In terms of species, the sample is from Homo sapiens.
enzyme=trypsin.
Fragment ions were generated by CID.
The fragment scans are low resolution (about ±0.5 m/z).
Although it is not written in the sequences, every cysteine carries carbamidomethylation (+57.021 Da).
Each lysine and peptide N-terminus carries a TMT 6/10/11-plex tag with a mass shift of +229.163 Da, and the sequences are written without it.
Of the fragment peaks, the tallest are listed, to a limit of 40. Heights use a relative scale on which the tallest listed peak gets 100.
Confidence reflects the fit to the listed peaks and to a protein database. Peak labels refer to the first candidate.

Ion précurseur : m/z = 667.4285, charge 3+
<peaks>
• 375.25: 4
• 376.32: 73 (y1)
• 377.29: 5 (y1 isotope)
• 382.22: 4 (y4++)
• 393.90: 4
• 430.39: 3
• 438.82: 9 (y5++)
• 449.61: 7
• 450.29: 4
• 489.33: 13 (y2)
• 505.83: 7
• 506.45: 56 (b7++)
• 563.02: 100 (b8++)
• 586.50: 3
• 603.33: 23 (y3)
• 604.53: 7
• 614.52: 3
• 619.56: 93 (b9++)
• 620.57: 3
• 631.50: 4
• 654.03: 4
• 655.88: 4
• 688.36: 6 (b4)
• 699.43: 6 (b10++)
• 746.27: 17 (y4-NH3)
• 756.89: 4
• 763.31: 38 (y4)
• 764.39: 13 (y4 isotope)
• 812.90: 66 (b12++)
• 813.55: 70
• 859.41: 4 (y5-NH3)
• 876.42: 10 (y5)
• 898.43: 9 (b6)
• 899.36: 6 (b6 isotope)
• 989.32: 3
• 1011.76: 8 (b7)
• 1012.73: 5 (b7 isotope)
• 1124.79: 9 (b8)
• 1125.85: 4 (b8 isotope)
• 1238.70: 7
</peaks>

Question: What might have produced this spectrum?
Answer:
  LVFVPLLLLCNIK, 0.99

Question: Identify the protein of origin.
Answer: Equilibrative nucleoside transporter 1 (SLC29A1, Q99808), residues 369 to 381.